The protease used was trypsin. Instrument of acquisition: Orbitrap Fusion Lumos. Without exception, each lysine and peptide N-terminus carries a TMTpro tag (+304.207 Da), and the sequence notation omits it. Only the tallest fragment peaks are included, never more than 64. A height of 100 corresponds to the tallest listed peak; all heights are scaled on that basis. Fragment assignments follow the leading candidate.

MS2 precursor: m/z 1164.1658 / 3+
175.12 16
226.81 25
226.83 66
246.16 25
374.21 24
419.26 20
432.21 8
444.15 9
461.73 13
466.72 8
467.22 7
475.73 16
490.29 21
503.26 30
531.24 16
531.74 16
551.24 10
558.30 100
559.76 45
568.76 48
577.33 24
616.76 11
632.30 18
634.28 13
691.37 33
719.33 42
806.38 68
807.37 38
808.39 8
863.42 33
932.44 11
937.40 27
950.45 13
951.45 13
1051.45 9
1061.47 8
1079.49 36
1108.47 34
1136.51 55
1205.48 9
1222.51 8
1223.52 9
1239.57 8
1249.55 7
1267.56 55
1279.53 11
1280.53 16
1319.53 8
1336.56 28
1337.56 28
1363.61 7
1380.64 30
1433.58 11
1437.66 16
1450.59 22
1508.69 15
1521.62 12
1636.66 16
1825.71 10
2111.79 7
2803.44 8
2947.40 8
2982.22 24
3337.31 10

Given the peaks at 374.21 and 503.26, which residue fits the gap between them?
The peaks are 129.05 apart, matching glutamate (E) with residue mass 129.04.

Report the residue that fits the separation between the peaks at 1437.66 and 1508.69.
Subtraction gives 71.03, which matches the residue mass of alanine (A) (71.04).

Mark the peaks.
175.12	y1
246.16	y2
374.21	y3
503.26	y4
632.30	y5
719.33	y6
937.40	y8
1051.45	y9
1108.47	y10
1222.51	y11
1279.53	y12
1336.56	y13
1450.59	y14
1521.62	y15
1636.66	y16
419.26	b1
490.29	b2
577.33	b3
691.37	b4
863.42	b6
950.45	b7
1079.49	b8
1136.51	b9
1267.56	b10
1380.64	b11
1437.66	b12
1508.69	b13
1205.48	y11-NH3
1319.53	y13-NH3
1433.58	y14-NH3
932.44	b7-H2O
1061.47	b8-H2O
1249.55	b10-H2O
1363.61	b11-NH3
951.45	b7 iso1
1223.52	y11 iso1
1280.53	y12 iso1
1337.56	y13 iso1

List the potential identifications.
NASNDGSEGMLGAGTGMDANGGNGNMSSEEQAR, secure

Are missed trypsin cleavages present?
No missed sites.